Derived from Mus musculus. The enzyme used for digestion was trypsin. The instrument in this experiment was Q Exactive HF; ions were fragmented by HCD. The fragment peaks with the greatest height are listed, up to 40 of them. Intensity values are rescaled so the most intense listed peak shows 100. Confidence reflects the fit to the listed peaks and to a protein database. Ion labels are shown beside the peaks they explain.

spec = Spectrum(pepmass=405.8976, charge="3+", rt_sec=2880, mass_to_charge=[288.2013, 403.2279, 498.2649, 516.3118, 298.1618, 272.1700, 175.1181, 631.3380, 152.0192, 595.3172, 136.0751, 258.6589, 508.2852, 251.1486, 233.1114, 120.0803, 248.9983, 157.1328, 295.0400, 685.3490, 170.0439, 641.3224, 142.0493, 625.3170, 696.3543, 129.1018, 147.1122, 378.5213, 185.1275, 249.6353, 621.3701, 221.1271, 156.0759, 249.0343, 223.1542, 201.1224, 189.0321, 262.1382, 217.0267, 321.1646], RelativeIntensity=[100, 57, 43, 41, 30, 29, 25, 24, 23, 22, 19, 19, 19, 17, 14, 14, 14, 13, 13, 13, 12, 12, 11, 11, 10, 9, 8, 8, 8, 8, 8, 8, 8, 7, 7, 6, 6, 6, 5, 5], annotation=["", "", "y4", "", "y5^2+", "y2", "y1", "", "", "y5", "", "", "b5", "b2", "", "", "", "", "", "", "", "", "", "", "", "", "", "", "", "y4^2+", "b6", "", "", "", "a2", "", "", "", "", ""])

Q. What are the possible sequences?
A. HLTVGLPPEPR
Est. probability: 0.99